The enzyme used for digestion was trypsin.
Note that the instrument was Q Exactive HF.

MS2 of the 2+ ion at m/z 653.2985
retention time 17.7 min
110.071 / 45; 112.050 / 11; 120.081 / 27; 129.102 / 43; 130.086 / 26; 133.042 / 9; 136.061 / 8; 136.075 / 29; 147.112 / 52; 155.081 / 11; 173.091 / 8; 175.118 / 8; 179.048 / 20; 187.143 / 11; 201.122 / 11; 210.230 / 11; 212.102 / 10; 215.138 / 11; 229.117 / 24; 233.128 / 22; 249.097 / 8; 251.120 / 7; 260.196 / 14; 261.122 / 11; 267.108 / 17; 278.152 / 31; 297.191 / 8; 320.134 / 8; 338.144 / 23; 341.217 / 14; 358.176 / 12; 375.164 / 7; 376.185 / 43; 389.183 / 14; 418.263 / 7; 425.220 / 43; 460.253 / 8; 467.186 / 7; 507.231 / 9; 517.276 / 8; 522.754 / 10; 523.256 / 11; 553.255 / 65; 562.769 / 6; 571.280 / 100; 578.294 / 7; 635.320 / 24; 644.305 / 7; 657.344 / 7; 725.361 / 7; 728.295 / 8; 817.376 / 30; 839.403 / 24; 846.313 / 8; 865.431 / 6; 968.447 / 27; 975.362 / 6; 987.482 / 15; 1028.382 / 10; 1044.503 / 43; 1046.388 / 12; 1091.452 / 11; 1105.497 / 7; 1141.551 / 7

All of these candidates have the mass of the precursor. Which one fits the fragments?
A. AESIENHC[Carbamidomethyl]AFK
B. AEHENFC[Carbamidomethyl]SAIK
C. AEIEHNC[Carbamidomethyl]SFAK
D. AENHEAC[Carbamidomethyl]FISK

B, AEHENFC[Carbamidomethyl]SAIK.

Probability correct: 99%
Explained peaks:
110.071  Imm-H
120.081  Imm-F
129.102  y1-H2O
130.086  y1-NH3
133.042  Imm-C(cam)
147.112  y1
173.091  a2
260.196  y2
320.134  b3-H2O
338.144  b3
418.263  y4
467.186  b4
553.255  y9++
578.294  y5
725.361  y6
728.295  b6
839.403  y7
968.447  y8
975.362  b8
1028.382  b9-H2O
1046.388  b9
1105.497  y9